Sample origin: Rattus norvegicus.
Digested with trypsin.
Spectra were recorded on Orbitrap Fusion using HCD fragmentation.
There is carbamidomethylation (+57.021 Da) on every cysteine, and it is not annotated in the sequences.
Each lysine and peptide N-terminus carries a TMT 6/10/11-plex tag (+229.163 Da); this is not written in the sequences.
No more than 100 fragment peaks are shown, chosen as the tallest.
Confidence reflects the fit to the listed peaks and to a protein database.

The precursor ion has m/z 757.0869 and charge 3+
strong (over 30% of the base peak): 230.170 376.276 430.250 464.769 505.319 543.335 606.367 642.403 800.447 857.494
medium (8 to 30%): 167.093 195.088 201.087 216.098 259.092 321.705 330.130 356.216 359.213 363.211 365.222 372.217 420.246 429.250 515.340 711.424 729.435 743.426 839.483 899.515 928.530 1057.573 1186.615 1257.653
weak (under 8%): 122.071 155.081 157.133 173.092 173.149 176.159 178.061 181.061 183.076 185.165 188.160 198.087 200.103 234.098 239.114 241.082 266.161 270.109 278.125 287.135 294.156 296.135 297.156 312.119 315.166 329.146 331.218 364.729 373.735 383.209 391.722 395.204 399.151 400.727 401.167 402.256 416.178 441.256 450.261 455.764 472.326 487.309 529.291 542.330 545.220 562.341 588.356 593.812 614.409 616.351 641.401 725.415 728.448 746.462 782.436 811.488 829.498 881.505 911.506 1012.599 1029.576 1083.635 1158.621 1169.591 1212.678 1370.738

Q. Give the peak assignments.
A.
m/z 376.276: y(1)+
m/z 505.319: y(2)+
m/z 606.367: y(3)+
m/z 743.426: y(4)+
m/z 372.217: y(4)++
m/z 800.447: y(5)+
m/z 400.727: y(5)++
m/z 899.515: y(6)+
m/z 450.261: y(6)++
m/z 1012.599: y(7)+
m/z 1083.635: y(8)+
m/z 1212.678: y(9)+
m/z 359.213: b(1)+
m/z 430.250: b(2)+
m/z 543.335: b(3)+
m/z 642.403: b(4)+
m/z 729.435: b(5)+
m/z 857.494: b(6)+
m/z 928.530: b(7)+
m/z 1057.573: b(8)+
m/z 1186.615: b(9)+
m/z 1257.653: b(10)+
m/z 1370.738: b(11)+
m/z 487.309: y(2)-H2O+
m/z 588.356: y(3)-H2O+
m/z 725.415: y(4)-H2O+
m/z 363.211: y(4)-H2O++
m/z 782.436: y(5)-H2O+
m/z 391.722: y(5)-H2O++
m/z 881.505: y(6)-H2O+
m/z 441.256: y(6)-H2O++
m/z 711.424: b(5)-H2O+
m/z 839.483: b(6)-H2O+
m/z 911.506: b(7)-NH3+
m/z 1169.591: b(9)-NH3+
m/z 331.218: a(1)+
m/z 402.256: a(2)+
m/z 515.340: a(3)+
m/z 614.409: a(4)+
m/z 829.498: a(6)+
m/z 1029.576: a(8)+
m/z 1158.621: a(9)+
m/z 167.093: int GH-CO
m/z 173.092: int AE-CO
m/z 183.076: int AE-H2O
m/z 195.088: int GH
m/z 198.087: int SQ-H2O
m/z 200.103: int QA
m/z 201.087: int AE
m/z 216.098: int SQ
m/z 239.114: int HT
m/z 241.082: int EE-H2O
m/z 259.092: int EE
m/z 278.125: int GHT-H2O
m/z 287.135: int SQA
m/z 294.156: int VGH
m/z 296.135: int GHT
m/z 297.156: int VSQ-H2O
m/z 312.119: int AEE-H2O
m/z 315.166: int VSQ
m/z 329.146: int QAE
m/z 330.130: int AEE
m/z 395.204: int VGHT
m/z 401.167: int AEEA
m/z 416.178: int SQAE
m/z 230.170: cleaved tag

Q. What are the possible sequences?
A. EAIVSQAEEAIVGHTEK
Assignment confidence: very strong, 99%

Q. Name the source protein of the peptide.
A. A-kinase anchoring protein 5 (Akap5, A0ABK0M644), residues 402 to 418.

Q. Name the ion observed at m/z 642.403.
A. m/z 642.403 represents b(4)+, namely the first 4 residues (EAIV), charge 1+.

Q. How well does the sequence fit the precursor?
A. The m/z should be 757.0862 in theory, so the error is +0.9 ppm.

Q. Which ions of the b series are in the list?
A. b1, b2, b3, b4, b5, b6, b7, b8, b9, b10 and b11.